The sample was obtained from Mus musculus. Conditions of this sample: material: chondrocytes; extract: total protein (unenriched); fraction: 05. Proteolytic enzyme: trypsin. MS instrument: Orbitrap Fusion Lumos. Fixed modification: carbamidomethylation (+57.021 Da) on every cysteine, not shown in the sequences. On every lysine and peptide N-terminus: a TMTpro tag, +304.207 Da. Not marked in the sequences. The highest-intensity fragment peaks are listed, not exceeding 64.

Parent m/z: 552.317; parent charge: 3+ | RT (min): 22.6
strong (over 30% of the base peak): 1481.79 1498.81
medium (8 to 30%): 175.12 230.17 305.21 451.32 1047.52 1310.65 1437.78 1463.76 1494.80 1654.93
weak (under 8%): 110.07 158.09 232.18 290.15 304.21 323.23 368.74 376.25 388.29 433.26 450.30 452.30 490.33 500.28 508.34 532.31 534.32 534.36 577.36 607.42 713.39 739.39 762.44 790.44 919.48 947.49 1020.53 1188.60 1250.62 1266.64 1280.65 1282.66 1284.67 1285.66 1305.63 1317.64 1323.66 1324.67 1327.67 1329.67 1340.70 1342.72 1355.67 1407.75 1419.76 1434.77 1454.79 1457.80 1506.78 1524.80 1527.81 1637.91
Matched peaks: 1654.93 precursor, 175.12 y1, 305.21 whole tag, 304.21 y2(2+), 919.48 b5, 376.25 b1, 607.42 y2, 790.44 b4, 368.74 y3(2+), 762.44 a4, 433.26 y4(2+), 158.09 y1-NH3
Interpretation: AREEEEKR
Probability correct: 90%
PTMs: only the fixed ones
Elemental formula: C57[13C]14H121N17[15N]4O23
Calculated mass: 1653.9295 Da
Share of listed intensity explained: 17%
Cleavages seen: 5 of 7
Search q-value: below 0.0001
Observed mass: 1653.929 Da